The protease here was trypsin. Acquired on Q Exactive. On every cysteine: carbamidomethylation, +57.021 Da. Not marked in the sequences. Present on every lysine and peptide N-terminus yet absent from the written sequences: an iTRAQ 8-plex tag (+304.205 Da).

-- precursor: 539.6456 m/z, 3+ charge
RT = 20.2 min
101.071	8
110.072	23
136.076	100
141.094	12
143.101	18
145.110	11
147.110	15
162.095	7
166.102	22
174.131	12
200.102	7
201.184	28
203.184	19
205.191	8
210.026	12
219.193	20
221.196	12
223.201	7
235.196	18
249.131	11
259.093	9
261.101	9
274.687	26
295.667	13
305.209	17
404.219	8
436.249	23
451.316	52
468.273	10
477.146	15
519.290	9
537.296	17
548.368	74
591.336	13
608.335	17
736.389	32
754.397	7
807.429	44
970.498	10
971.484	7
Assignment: MTAQAYVPK
Probability correct: 99%
Modifications: only the fixed ones | Molecular formula: C59[13C]14H121N17[15N]2O19S | Calculated monoisotopic mass: 1615.9217 Da | Error: -4.2 ppm | Explained intensity: 57% | Bond coverage: 8 of 8 | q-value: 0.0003
Labelled peaks:
101.071	8 (imm(Q))
110.072	23 (?)
136.076	100 (imm(Y))
141.094	12 (?)
143.101	18 (?)
145.110	11 (?)
147.110	15 (?)
162.095	7 (?)
166.102	22 (?)
174.131	12 (?)
200.102	7 (AQ internal)
201.184	28 (?)
203.184	19 (?)
205.191	8 (?)
210.026	12 (?)
219.193	20 (?)
221.196	12 (?)
223.201	7 (?)
235.196	18 (?)
249.131	11 (?)
259.093	9 (?)
261.101	9 (?)
274.687	26 (y2^2+)
295.667	13 (?)
305.209	17 (whole tag)
404.219	8 (?)
436.249	23 (b1)
451.316	52 (y1)
468.273	10 (?)
477.146	15 (?)
519.290	9 (b2-H2O)
537.296	17 (b2)
548.368	74 (y2)
591.336	13 (y8^2+)
608.335	17 (b3)
736.389	32 (b4)
754.397	7 (?)
807.429	44 (b5)
970.498	10 (b6)
971.484	7 (?)